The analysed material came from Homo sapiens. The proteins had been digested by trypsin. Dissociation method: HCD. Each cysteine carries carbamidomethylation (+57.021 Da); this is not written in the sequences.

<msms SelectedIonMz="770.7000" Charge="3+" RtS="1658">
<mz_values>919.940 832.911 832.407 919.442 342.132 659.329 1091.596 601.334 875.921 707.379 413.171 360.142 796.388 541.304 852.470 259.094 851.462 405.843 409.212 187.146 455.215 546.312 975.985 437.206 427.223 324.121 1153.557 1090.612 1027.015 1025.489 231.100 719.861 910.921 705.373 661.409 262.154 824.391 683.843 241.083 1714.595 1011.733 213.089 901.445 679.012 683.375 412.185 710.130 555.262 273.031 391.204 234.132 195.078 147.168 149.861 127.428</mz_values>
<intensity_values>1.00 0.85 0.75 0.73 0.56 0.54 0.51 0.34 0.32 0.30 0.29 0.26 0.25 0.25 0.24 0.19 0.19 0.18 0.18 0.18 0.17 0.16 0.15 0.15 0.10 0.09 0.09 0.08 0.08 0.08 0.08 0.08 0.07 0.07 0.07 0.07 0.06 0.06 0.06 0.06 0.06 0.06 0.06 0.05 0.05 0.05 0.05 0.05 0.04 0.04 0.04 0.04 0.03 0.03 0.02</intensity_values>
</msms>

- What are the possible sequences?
  EETISSPEANVQTQHPHYSR
Est. probability: 0.99

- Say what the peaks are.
  - 231.10: a2
- 241.08: b2-H2O
- 259.09: b2
- 262.15: y2
- 342.13: b3-H2O
- 360.14: b3
- 412.19: int. PEAN
- 455.22: b4-H2O
- 659.33: y5
- 683.84: y11^2+
- 796.39: y6
- 832.41: y14^2+
- 832.91: y14^2+ isotope
- 875.92: y15^2+
- 910.92: y16-NH3^2+
- 919.44: y16^2+
- 919.94: y16^2+ isotope
- 975.99: y17^2+
- 1025.49: y8
- 1153.56: y9

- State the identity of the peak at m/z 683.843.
  m/z 683.843 is assigned as y11^2+, that is, the last 11 residues (NVQTQHPHYSR), charge 2+.

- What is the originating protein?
  Protein EURL homolog (EURL, Q9NYK6), residues 200 to 219.

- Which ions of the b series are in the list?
  b2 and b3.

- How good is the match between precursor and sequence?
  Computed m/z 770.6964, giving +4.7 ppm error.